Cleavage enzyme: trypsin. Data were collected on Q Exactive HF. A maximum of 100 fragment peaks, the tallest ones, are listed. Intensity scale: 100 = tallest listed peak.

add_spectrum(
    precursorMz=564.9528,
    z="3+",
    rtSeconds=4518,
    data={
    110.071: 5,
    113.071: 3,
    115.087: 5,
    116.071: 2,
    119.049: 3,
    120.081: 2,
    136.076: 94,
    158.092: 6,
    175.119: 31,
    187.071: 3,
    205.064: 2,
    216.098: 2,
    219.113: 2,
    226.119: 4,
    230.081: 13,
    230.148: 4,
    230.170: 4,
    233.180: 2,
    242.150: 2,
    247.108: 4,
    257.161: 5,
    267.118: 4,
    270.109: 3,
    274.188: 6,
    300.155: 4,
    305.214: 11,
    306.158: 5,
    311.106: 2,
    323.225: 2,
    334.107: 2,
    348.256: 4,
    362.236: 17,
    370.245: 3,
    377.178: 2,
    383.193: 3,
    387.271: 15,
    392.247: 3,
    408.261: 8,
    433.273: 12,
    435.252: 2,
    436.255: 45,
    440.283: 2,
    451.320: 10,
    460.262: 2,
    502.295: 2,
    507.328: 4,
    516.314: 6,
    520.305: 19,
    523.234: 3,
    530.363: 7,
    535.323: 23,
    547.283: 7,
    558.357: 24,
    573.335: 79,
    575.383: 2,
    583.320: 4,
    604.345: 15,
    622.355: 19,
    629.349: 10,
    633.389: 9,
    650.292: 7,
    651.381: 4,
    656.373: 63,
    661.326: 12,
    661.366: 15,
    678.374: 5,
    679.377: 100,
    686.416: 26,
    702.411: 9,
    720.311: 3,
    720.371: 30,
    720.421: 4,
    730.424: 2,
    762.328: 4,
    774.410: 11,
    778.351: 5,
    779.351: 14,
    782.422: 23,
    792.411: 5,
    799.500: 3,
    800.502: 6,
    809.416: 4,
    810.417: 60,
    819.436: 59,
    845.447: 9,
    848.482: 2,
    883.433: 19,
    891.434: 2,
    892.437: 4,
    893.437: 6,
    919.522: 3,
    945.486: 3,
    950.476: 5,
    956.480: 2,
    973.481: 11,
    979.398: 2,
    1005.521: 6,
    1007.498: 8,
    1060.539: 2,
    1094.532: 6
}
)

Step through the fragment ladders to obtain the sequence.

Converting the precursor at m/z 564.9528 (3+) to neutral mass gives 1691.837 Da.

Reading the y ions from the C-terminus, with water plus a proton (19.018) as the start:
y1 175.119: +156.101 = R
y2 274.188: +99.069 = V
y3 387.271: +113.083 = L/I
y4 516.314: +129.043 = E
y5 573.335: +57.021 = G
y6 720.371: +147.036 = M(+15.99)
y7 883.433: +163.062 = Y
Whole peptide (MH+) minus the last y ion: 809.41 = a stretch of undetermined residues

The b ions, taken from the N-terminus, build up from a proton (1.007):
b1 436.255: +435.248 = M with the terminal +304.21
b2 535.323: +99.068 = V
b3 622.355: +87.032 = S
b4 679.377: +57.022 = G
b5 810.417: +131.040 = M
b6 973.481: +163.064 = Y

So the match is [TMTpro]-MVSGMYM[Oxidation]GELVR, and its mass works out to 1691.837 Da. The masses do not tell L from I, so that choice is not read from the ladders.

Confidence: very strong, 99%
Assigned peaks:
679.377	b4
136.076	immonium Y
573.335	y5
656.373	y6-CH4SO
810.417	b5
819.436	y7-CH4SO
436.255	b1
175.119	y1
720.371	y6
782.422	a5
535.323	b2
883.433	y7
622.355	b3
604.345	b3-H2O
661.366	b4-H2O
387.271	y3
973.481	b6
305.214	cleaved tag
408.261	a1
1007.498	y9-CH4SO
516.314	y4
274.188	y2
1094.532	y10-CH4SO
158.092	y1-NH3
257.161	y2-NH3
950.476	y8-CH4SO
792.411	b5-H2O
300.155	GEL internal
651.381	a4
507.328	a2
945.486	a6
187.071	GE internal
370.245	y3-NH3
205.064	M[Oxidation]G internal
334.107	M[Oxidation]GE internal
311.106	YM[Oxidation] internal
Probable second peptide in the scan: [TMTpro]-SQLSQALNGLSDR (3+, m/z 564.98): y3 377.178, b2 520.305, y5 547.283, b3 633.389, y6 661.326, b4 720.421, y7 774.410, y8 845.447, b5 848.482, b6 919.522, y10 1060.539